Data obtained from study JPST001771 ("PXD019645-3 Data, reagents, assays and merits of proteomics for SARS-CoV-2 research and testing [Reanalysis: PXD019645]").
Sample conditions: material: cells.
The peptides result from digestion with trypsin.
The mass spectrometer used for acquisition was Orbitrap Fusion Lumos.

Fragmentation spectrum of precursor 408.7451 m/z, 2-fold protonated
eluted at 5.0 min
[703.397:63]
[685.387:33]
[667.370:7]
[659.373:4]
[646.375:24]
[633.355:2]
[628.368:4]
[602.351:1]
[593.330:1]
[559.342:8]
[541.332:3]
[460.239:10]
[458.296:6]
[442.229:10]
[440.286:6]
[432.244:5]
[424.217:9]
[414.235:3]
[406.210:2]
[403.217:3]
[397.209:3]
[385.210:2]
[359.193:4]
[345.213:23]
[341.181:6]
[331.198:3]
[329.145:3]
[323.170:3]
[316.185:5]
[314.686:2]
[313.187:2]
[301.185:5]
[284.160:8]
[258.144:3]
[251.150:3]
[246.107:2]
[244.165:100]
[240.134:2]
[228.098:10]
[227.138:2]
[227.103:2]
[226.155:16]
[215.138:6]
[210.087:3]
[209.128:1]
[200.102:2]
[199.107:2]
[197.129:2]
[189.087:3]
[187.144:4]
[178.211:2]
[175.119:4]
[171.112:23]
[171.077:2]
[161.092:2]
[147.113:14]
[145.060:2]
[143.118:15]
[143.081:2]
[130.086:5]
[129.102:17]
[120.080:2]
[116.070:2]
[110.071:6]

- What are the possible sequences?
  1) LGSTLTPK, probability 0.99

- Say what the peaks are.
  {"y2": 244.165, "y7": 703.397, "y7-H2O": 685.387, "y6": 646.375, "y3": 345.213, "b2": 171.112, "y1-H2O": 129.102, "y2-H2O": 226.155, "a2": 143.118, "y1": 147.113, "int. GST-H2O": 228.098, "y5": 559.342, "y4-H2O": 440.286, "y4": 458.296, "int. TL": 215.138, "b4-H2O": 341.181, "y1-NH3": 130.086, "int. TLT": 316.185, "y6-H2O": 628.368, "b4": 359.193, "int. TL-CO": 187.144, "int. STLT": 403.217, "a4": 331.198, "b3": 258.144, "y5-H2O": 541.332, "int. ST": 189.087, "y6-H2O^2": 314.686, "int. TP": 199.107, "int. GST": 246.107, "int. GS": 145.060, "int. ST-CO": 161.092, "b3-H2O": 240.134, "int. ST-H2O": 171.077, "y2-NH3": 227.138, "int. TL-H2O": 197.129}